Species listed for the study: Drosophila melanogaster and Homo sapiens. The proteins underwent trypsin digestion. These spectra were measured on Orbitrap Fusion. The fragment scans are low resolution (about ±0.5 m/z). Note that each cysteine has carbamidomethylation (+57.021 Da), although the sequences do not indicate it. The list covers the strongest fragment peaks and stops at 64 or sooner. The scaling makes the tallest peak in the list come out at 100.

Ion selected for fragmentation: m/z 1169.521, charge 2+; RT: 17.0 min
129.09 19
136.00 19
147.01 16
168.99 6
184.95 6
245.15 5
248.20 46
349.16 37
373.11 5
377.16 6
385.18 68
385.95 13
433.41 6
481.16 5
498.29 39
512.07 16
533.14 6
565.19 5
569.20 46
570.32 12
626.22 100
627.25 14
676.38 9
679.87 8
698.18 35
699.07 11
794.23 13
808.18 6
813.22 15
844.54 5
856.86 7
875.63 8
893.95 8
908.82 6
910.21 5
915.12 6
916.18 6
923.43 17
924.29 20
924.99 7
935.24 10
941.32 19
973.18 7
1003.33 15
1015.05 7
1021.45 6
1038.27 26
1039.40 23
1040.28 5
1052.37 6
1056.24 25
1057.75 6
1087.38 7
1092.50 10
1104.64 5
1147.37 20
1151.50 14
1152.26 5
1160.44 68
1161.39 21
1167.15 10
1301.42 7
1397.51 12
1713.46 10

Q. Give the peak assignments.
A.
y1: 147.01
y2: 248.20
y3: 349.16
y4: 512.07
y5: 569.20
y6: 698.18
y7: 813.22
y8: 941.32
y9: 1056.24
y14^2: 808.18
y15^2: 856.86
b3: 385.18
b4: 498.29
b5: 626.22
b7: 794.23
b8: 923.43
b12: 1397.51
y8-17: 924.29
b4-17: 481.16
b9-17: 1021.45
a1 or y1-18: 129.09
b9 or y9-18: 1038.27
prec-18^2: 1160.44
immonium Y: 136.00
y5 M+1: 570.32
b5 M+1: 627.25
y6 M+1: 699.07

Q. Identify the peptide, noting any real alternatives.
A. RIDIQPAEDEDDQDEGYTTK
Probability correct: 99%

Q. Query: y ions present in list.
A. y1, y2, y3, y4, y5, y6, y7, y8, y9, y14 and y15.

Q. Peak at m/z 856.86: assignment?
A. Peak at m/z 856.86, assigned y15^2: the last 15 residues (PAEDEDDQDEGYTTK), charge 2+.

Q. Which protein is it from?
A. Brahma-associated protein 111kD (Bap111, Q9BIW6, Drosophila melanogaster), residues 195 to 214.

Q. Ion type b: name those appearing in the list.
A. b3, b4, b5, b7, b8 and b12.